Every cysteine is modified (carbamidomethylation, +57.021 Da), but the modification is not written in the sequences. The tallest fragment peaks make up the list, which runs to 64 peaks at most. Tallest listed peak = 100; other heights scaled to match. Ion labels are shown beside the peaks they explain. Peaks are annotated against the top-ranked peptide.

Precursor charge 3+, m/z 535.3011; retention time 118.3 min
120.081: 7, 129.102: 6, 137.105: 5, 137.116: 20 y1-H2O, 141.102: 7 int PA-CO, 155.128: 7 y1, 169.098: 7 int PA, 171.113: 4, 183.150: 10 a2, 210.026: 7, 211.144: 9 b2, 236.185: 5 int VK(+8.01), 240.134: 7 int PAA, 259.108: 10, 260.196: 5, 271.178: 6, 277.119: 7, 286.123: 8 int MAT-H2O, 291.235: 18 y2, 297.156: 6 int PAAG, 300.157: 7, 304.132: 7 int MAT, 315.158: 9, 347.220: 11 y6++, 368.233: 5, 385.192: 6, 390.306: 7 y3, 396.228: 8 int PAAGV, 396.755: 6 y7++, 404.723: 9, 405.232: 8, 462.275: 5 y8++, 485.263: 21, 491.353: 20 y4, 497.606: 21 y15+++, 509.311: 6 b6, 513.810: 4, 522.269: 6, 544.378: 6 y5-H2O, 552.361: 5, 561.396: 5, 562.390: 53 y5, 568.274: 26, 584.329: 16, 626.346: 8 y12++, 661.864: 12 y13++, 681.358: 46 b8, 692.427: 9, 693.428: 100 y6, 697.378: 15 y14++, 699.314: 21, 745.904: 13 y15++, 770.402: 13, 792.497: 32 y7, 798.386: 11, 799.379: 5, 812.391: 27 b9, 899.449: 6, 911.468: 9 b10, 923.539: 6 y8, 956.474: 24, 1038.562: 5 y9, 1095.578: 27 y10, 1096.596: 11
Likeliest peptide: LPAAGVGDMVMATVK(+8.01)K(+8.01), 0.99
Modified residues: a heavy SILAC label on K15 and a heavy SILAC label on K16
Elemental formula: C57[13C]12H122N14[15N]4O20S2
Calculated monoisotopic mass: 1602.8808 Da
Share of listed intensity explained: 66%
Bonds covered: 14 of 15
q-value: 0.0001
Protein: Large ribosomal subunit protein uL14 (RPL23, P62829)
Location: 52-67
Organism: Homo sapiens
Precursor neutral mass: 1602.881 Da
Order not shown by the fragments: G5-V6

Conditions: The analysed material came from Homo sapiens. Conditions of this sample: strain: HEK293T; material: cells; extract: FLAG pull-down of PP7-tagged RNA. The proteins had been digested by trypsin. The spectra come from Orbitrap Fusion, and fragmentation was by HCD.